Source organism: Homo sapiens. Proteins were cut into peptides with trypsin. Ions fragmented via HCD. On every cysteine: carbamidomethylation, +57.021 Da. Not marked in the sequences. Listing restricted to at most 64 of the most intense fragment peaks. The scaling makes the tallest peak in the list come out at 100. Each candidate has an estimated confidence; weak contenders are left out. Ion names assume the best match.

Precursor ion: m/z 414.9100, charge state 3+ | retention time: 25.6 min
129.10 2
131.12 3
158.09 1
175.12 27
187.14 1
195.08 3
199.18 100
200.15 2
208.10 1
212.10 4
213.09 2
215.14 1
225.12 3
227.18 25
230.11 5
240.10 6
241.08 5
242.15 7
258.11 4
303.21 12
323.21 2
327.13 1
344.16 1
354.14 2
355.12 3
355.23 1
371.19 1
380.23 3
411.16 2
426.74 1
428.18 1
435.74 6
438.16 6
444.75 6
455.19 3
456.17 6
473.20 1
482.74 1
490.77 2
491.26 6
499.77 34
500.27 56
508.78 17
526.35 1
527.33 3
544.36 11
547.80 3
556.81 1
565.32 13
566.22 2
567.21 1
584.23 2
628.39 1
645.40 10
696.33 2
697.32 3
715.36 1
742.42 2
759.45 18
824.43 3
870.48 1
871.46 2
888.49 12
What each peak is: y1-NH3 at 158.09, y1 at 175.12, a2 at 199.18, internal-TQ-H2O at 212.10, b2 at 227.18, internal-TQ at 230.11, internal-LQ at 242.15, internal-QQ[Deamidated] at 258.11, y2 at 303.21, y5++ at 323.21, internal-NTQ at 344.16, b3 at 355.23, internal-LQQ[Deamidated] at 371.19, y6++ at 380.23, y7-H2O++ at 435.74, y7++ at 444.75, internal-QQ[Deamidated]NT at 473.20, y8-H2O++ at 499.77, y8-NH3++ at 500.27, y8++ at 508.78, y4-H2O at 526.35, y4-NH3 at 527.33, y4 at 544.36, y9-NH3++ at 556.81, y9++ at 565.32, y5 at 645.40, y6-NH3 at 742.42, y6 at 759.45, y7-H2O at 870.48, y7-NH3 at 871.46, y7 at 888.49
Putative peptide: LLQQ[Deamidated]NTQLKR
Posterior probability: 99%
Runners-up: none close
Chemical formula: C53H95N17O17 | Calculated monoisotopic mass: 1241.7092 Da | Bonds covered: 8 of 9 | Protein's organism: Homo sapiens | Measured neutral mass: 1241.708 Da | Residues the ladder does not order: Q7-L8